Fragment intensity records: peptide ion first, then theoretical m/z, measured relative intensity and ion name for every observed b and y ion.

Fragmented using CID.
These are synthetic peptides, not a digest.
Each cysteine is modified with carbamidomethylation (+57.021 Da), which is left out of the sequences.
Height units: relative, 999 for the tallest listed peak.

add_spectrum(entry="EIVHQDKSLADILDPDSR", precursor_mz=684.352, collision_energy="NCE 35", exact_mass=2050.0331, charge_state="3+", moz=[237.619,243.134,262.151,342.202,377.178,408.217,425.725,469.241,474.231,479.261,501.249,525.783,557.791,561.301,589.258,601.307,607.320,618.815,665.354,675.357,702.342,722.347,731.899,786.897,789.412,815.426,850.442,855.426,895.452,904.961,930.453,937.474,938.968,1001.490,1050.558,1114.574,1121.595,1201.606,1236.622], RelativeIntensity=[10,30,450,20,20,20,10,20,969,40,10,80,20,120,619,50,60,509,40,559,769,200,420,90,999,220,60,140,549,90,270,20,30,140,30,20,30,10,40], label=["y4^2+","b2","y2","b3","y3","y7^2+","b7^2+","b8^2+","y4","b4","y9^2+","b9^2+","y10^2+","b10^2+","y5","y11^2+","b5","b11^2+","y12^2+","b12^2+","y6","b6","b13^2+","y14^2+","b14^2+","y7","b7","y15^2+","b16^2+","y16^2+","y8","b8","b17^2+","y9","b9","y10","b10","y11","b11"])

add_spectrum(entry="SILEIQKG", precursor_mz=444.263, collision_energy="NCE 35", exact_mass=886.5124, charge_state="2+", moz=[201.123,204.134,314.207,332.193,344.205,400.747,406.747,556.334,574.320,684.393,687.404], RelativeIntensity=[330,90,110,60,150,10,290,80,200,120,999], label=["b2","y2","b3","y3","y6^2+","y7^2+","b7^2+","b5","y5","b6","y6"])

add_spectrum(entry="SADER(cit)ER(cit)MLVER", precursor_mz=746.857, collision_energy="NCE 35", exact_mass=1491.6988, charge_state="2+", moz=[274.103,304.162,402.723,403.230,467.245,516.314,545.787,560.231,610.309,647.354,659.801,667.822,689.274,804.440,846.359,933.482,977.399,1090.567,1189.552,1219.610,1318.594,1334.637], RelativeIntensity=[50,649,20,999,10,649,40,120,120,709,40,270,170,340,140,529,180,589,450,40,220,30], label=["b3","y2","y6^2+","y3","y7^2+","y4","y8^2+","b5","y9^2+","y5","b11^2+","y10^2+","b6","y6","b7","y7","b8","y8","b10","y9","b11","y10"])

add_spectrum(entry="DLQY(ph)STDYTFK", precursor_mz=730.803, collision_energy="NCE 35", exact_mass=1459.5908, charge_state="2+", moz=[229.118,294.181,357.177,395.229,558.292,600.207,616.747,673.289,673.319,687.239,774.367,788.286,861.399,903.313,1066.376,1104.429,1167.424,1232.487,1314.493], RelativeIntensity=[30,40,80,90,110,260,999,20,230,70,140,30,370,60,70,649,40,50,30], label=["b2","y2","b3","y3","y4","b4","y9^2+","y10^2+","y5","b5","y6","b6","y7","b7","b8","y8","b9","y9","b10"])